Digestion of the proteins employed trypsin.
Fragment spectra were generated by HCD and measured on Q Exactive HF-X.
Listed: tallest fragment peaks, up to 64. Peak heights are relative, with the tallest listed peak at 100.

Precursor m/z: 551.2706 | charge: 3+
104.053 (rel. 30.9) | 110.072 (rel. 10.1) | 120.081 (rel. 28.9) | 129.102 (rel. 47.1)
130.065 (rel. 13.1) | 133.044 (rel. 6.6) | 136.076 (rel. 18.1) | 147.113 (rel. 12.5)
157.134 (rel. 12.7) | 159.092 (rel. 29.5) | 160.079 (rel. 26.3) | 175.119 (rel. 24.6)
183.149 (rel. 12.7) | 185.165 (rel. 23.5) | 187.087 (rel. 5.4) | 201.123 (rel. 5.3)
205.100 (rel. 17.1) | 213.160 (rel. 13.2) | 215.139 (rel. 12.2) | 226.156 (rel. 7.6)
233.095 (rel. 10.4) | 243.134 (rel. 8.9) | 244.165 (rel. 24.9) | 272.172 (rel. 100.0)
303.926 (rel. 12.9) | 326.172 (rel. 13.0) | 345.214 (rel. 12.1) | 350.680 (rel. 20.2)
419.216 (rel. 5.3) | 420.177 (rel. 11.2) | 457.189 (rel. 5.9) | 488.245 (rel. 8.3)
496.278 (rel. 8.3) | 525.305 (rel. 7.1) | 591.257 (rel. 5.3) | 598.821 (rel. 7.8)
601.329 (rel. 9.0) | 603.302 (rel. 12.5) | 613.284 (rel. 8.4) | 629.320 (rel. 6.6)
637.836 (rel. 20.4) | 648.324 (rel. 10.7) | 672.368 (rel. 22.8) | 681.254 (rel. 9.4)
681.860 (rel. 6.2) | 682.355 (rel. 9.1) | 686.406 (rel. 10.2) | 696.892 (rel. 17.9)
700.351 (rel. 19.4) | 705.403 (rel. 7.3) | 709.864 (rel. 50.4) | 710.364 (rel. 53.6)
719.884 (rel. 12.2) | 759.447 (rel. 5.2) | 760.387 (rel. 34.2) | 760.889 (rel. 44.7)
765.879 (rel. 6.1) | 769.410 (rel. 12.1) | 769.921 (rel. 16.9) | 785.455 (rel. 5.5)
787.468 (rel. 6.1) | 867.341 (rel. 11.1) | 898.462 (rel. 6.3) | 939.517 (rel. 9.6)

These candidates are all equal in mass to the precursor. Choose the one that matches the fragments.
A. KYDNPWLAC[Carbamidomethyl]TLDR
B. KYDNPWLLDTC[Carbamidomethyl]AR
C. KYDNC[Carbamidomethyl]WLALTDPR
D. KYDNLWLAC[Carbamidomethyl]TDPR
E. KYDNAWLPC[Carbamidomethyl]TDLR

The answer is C, KYDNC[Carbamidomethyl]WLALTDPR.

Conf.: confident
Fragment matches: y2 272.17, imm W 159.09, y1 175.12, y6 672.37, imm Y 136.08, b6 867.34, y5 601.33, y4 488.25, imm C(cam) 133.04, y7 785.46
Further peaks fit a co-eluting peptide: KPADITDVVKPIDLPTEEPK/4 at m/z 552.06, with y1 147.11, b2 226.16, y2 244.17, b5 525.31, y5 603.30, y6 700.35, b9 939.52